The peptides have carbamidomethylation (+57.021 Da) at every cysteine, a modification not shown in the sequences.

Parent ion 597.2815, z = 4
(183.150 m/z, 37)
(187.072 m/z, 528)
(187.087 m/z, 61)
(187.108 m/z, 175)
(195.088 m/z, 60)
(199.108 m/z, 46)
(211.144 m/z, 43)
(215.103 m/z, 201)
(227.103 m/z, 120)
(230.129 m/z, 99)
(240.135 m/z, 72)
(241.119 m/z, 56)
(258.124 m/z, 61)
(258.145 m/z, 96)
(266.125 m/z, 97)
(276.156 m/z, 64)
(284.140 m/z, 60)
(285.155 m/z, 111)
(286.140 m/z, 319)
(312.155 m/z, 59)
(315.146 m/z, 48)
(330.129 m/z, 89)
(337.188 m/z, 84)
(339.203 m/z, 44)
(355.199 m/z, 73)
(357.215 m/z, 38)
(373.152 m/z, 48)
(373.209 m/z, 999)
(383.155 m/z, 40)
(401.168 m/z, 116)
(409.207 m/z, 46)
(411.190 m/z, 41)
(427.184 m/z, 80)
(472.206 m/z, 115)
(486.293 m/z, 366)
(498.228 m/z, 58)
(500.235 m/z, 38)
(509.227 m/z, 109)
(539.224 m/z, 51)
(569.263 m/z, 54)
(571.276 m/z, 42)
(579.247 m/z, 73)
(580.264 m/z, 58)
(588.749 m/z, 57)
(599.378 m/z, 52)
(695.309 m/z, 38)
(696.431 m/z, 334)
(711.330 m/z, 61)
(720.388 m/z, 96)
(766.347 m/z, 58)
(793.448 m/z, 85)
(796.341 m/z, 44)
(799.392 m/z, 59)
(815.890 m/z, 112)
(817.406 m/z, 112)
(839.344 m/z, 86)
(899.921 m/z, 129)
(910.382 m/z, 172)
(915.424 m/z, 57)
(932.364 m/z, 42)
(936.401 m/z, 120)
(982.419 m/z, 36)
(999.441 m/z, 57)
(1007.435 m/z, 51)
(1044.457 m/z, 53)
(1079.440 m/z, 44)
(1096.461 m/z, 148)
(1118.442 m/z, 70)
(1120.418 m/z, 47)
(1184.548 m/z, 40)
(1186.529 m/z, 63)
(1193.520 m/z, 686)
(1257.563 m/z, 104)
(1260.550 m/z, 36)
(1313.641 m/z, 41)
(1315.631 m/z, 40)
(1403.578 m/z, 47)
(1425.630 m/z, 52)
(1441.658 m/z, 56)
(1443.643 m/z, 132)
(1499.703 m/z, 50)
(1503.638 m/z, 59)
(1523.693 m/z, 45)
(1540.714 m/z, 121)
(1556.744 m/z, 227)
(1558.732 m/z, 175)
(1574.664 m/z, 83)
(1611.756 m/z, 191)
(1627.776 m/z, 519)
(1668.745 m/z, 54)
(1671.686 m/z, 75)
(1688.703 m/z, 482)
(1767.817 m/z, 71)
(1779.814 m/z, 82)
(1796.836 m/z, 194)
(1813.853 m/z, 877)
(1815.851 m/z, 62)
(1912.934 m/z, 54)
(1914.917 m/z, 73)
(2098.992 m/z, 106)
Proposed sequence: ADVDAVWAGWGHASENPLLPEK with an aluminium ion in place of three protons (+23.958 Da); the site is not settled
Conf.: 0.90
Protein: Acetyl-CoA carboxylase (ACC1, Q00955)
Protein positions: 141-162
Species: Saccharomyces cerevisiae
Neutral mass: 2385.097 Da
Annotated peaks: b2 = 187.072 | y3^2 = 187.108 | a3 = 258.145 | internal GHA = 266.125 | y2 = 276.156 | b3 = 286.140 | internal WAG = 315.146 | internal DVD = 330.129 | y3-H2O = 355.199 | y3 = 373.209 | b4-H2O = 383.155 | b4 = 401.168 | b5 = 472.206 | y4 = 486.293 | b6 = 571.276 | y5 = 599.378 | y6 = 696.431 | y7-NH3 = 793.448 | y16-NH3^2 = 899.921 | y12 = 1315.631 | y14-H2O = 1540.714 | y14 = 1558.732 | y15-H2O = 1611.756 | y16 = 1815.851 | y17 = 1914.917

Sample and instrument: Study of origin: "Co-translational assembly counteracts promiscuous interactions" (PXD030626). Material from Saccharomyces cerevisiae was analysed. The study asks whether structural motifs in yeast nucleoporins drive co-translational assembly of nuclear pore subcomplexes. Quantitative mass spectrometry of StrepII-tagged Nsp1 pull-downs compared complex composition between Nup57 wild-type and Nup57 mutant strains (alpha-beta domain deletion and CCS1 chimeras with Nup82). The sample: material: affinity pull-down eluate. enzyme=trypsin. The peptides were measured on Orbitrap Fusion Lumos. The peak lists were processed by MaxQuant, which moves fragments of known charge to their 1+ m/z.